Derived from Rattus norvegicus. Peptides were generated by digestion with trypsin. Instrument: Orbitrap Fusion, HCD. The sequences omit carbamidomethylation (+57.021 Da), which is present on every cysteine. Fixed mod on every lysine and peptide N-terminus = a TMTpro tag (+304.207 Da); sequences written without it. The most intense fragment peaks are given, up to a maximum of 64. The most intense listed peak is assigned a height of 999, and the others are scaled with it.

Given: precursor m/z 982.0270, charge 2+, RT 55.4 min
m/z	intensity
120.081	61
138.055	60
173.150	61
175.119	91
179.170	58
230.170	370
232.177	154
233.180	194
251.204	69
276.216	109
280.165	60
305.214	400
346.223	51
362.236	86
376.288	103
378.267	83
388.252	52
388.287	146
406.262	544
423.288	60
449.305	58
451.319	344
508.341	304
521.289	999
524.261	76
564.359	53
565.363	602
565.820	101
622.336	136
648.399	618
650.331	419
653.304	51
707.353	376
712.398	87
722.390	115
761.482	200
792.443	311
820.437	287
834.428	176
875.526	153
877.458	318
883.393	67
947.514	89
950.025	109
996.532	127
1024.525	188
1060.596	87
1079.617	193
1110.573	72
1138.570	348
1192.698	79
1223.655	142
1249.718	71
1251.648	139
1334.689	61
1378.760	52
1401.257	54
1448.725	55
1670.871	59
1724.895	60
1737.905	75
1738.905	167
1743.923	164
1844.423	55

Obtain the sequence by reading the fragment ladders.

For precursor m/z 982.0270 and charge 2+: neutral mass 1962.039 Da.

Here is the y series, read from the C-terminus and starting from water plus a proton (19.018):
y1 451.319: +432.301 = K(+304.21)
y2 508.341: +57.022 = G
y3 565.363: +57.022 = G
y4 712.398: +147.035 = M(+15.99)
MH+ minus the last y ion: 1250.65 = a gap, not read here

b series, read from the N-terminus, beginning at a proton (1.007):
b1 406.262: +405.255 = T with the terminal +304.21
b2 521.289: +115.027 = D
b3 650.331: +129.042 = E
b4 707.353: +57.022 = G
b5 820.437: +113.084 = L/I
b6 877.458: +57.021 = G
b7 1024.525: +147.067 = F
b8 1138.570: +114.045 = N
b9 1251.648: +113.078 = L/I

The peptide comes out as TDEGLGFNIM[Oxidation]GGK, calculated mass 1962.038 Da. These steps cannot tell L from I.

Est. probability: 0.99
What each peak is: 451.319 [y1]; 508.341 [y2]; 565.363 [y3]; 712.398 [y4]; 406.262 [b1]; 521.289 [b2]; 650.331 [b3]; 707.353 [b4]; 820.437 [b5]; 877.458 [b6]; 1024.525 [b7]; 1138.570 [b8]; 1251.648 [b9]; 648.399 [y4-CH4SO]; 761.482 [y5-CH4SO]; 875.526 [y6-CH4SO]; 1079.617 [y8-CH4SO]; 1192.698 [y9-CH4SO]; 1249.718 [y10-CH4SO]; 1378.760 [y11-CH4SO]; 1334.689 [b10-CH4SO]; 1448.725 [b12-CH4SO]; 378.267 [a1]; 622.336 [a3]; 792.443 [a5]; 996.532 [a7]; 1110.573 [a8]; 1223.655 [a9]; 950.025 [precursor-CH4SO^2]; 120.081 [F immonium]; 305.214 [tag ion]